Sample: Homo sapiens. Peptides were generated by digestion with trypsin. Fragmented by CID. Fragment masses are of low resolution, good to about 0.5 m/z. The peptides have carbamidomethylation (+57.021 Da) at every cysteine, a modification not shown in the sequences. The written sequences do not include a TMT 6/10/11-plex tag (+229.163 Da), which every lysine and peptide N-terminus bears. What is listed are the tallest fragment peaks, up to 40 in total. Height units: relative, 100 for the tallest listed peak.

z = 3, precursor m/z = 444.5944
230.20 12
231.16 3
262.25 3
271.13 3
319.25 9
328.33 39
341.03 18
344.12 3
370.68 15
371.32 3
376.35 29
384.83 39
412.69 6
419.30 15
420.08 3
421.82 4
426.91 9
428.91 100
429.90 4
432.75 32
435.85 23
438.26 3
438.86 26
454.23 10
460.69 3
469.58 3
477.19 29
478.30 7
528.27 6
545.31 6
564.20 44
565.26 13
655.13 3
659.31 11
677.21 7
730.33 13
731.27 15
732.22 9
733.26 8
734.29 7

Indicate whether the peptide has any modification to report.
The answer is no.

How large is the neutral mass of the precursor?
1330.761 Da. Working: subtract the proton mass 1.00728 from the m/z, then multiply by 3.

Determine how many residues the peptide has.
It has 8 residues.

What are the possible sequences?
1) SHSNLSTK (near certain)

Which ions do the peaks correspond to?
y2 477.19; y3 564.20; y4 677.21; b2 454.23; b3++ 271.13; b4 655.13; b4++ 328.33; b5++ 384.83; b4-H2O++ 319.25; b6-H2O++ 419.30; y1 or b5-NH3++ 376.35; precursor-H2O+++ 438.86; y2 isotope 478.30; y3 isotope 565.26